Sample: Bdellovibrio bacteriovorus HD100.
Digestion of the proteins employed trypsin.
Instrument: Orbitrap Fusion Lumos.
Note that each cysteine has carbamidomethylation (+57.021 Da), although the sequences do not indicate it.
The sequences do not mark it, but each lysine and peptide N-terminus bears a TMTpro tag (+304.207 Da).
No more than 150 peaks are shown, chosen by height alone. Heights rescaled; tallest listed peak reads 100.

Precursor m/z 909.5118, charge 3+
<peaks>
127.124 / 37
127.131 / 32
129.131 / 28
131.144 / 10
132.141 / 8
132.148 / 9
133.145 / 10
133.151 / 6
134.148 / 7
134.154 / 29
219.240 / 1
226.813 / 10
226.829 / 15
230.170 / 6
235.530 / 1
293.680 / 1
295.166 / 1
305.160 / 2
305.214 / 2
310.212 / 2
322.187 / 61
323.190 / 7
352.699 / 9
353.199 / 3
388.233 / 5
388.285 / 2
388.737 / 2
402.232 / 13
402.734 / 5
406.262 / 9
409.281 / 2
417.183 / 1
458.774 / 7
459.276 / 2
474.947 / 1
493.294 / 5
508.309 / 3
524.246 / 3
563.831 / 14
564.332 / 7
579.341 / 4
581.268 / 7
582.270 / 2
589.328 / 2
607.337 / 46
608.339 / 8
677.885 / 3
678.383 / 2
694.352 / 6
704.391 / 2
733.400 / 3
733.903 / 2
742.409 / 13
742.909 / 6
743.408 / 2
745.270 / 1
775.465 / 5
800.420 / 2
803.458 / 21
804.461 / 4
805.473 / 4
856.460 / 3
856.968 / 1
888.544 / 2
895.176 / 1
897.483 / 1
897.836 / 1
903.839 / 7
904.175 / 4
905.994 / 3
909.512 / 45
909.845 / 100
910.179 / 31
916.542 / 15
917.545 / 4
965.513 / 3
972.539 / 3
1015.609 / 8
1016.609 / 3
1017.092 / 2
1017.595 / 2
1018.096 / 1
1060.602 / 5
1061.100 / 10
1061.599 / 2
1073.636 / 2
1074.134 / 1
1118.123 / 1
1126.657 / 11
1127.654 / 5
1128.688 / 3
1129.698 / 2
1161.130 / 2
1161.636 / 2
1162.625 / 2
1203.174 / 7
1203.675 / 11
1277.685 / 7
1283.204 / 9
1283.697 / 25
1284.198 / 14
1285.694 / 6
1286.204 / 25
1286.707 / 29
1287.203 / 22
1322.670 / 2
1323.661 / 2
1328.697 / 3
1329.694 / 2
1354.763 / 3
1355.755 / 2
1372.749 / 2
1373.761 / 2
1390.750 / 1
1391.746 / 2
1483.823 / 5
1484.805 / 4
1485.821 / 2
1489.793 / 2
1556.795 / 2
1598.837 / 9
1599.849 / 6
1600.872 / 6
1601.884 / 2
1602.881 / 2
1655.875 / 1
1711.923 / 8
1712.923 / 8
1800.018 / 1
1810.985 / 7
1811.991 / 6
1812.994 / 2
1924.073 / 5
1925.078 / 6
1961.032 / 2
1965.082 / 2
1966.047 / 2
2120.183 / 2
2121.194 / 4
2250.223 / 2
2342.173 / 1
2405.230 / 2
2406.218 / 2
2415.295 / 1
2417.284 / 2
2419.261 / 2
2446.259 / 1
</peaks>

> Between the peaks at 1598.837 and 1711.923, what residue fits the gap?
The gap amounts to 113.086; the matching residue is leucine or isoleucine (L/I) at residue mass 113.084.

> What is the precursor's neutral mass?
The expression (m/z − 1.00728) × 3 evaluates to 2725.514 Da.

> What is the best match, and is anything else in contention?
TSNPVIVLDEIDKLGSDFR
Probability correct: 0.99

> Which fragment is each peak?
322.187 y2 | 524.246 y4 | 581.268 y5 | 694.352 y6 | 1126.657 y7 | 563.831 y7^2+ | 1354.763 y9 | 677.885 y9^2+ | 1483.823 y10 | 742.409 y10^2+ | 1598.837 y11 | 1711.923 y12 | 856.460 y12^2+ | 1810.985 y13 | 905.994 y13^2+ | 1924.073 y14 | 2120.183 y16 | 1060.602 y16^2+ | 1161.130 y18^2+ | 406.262 b1 | 493.294 b2 | 607.337 b3 | 704.391 b4 | 803.458 b5 | 916.542 b6 | 1015.609 b7 | 1128.688 b8 | 1600.872 b12 | 1017.092 b13^2+ | 1073.636 b14^2+ | 1203.174 b17^2+ | 305.160 y2-17 | 733.400 y10-18^2+ | 897.483 y13-17^2+ | 589.328 b3-18 | 579.341 a3 | 775.465 a5 | 888.544 a6 | 903.839 parent-17^3+ | 909.512 parent^3+ | 310.212 int(PVI) | 409.281 int(PVIV) | 305.214 whole tag | 127.124 tag reporter | 127.131 tag reporter | 129.131 tag reporter | 131.144 tag reporter | 132.141 tag reporter | 132.148 tag reporter | 133.145 tag reporter | 133.151 tag reporter | 134.148 tag reporter | 134.154 tag reporter | 323.190 y2 isotope | 564.332 y7^2+ isotope | 582.270 y5 isotope | 608.339 b3 isotope | 678.383 y9^2+ isotope | 733.903 y10-18^2+ isotope | 742.909 y10^2+ isotope | 743.408 y10^2+ 2nd isotope | 804.461 b5 isotope | 856.968 y12^2+ isotope | 904.175 parent-17^3+ isotope | 909.845 parent^3+ isotope | 910.179 parent^3+ 2nd isotope | 917.545 b6 isotope | 1016.609 b7 isotope | 1017.595 b13^2+ isotope | 1018.096 b13^2+ 2nd isotope | 1061.100 y16^2+ isotope | 1061.599 y16^2+ 2nd isotope | 1074.134 b14^2+ isotope | 1127.654 y7 isotope | 1129.698 b8 isotope | 1161.636 y18^2+ isotope | 1203.675 b17^2+ isotope | 1355.755 y9 isotope | 1599.849 y11 isotope | 1601.884 b12 isotope | 1602.881 b12 2nd isotope | 1712.923 y12 isotope | 1811.991 y13 isotope | 1812.994 y13 2nd isotope | 1925.078 y14 isotope | 2121.194 y16 isotope

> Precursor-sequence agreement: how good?
We calculate m/z 909.5122, so the error is -0.4 ppm.

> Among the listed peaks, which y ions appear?
y2, y4, y5, y6, y7, y9, y10, y11, y12, y13, y14, y16 and y18.

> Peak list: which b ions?
b1, b2, b3, b4, b5, b6, b7, b8, b12, b13, b14 and b17.

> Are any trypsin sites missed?
Yes: after K13 (1 in all).